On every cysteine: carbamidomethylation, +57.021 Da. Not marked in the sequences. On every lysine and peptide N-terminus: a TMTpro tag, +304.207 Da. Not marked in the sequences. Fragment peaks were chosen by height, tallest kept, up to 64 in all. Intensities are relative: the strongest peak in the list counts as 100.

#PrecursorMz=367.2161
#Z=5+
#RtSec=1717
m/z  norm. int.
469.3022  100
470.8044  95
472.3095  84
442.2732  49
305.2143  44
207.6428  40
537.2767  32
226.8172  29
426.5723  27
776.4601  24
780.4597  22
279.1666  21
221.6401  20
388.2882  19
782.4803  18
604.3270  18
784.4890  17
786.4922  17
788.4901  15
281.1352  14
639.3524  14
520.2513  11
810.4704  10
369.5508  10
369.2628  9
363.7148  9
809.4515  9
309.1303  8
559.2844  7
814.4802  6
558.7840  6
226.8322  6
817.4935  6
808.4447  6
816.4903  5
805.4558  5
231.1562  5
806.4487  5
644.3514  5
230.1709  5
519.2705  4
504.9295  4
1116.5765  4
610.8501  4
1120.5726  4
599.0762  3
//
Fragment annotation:
221.64 b1++
305.21 cleaved tag
309.13 int. GGGH
363.71 b5++
369.55 y6+++
426.57 y9+++
442.27 b1
519.27 y4-H2O
520.25 y4-NH3
537.28 y4
610.85 y8++
639.35 y9++
Candidate: HIGGGHKQAYR
Confidence in the match: strong
Competing matches: none
Modified residues: only the fixed ones; Molecular formula: C69[13C]14H132N22[15N]4O20; Calculated mass: 1831.0462 Da; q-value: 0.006; Order not shown by the fragments: H6-K7, Q8-R11

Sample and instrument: Enzyme used for proteolysis: trypsin. The spectra were recorded on Orbitrap Fusion Lumos.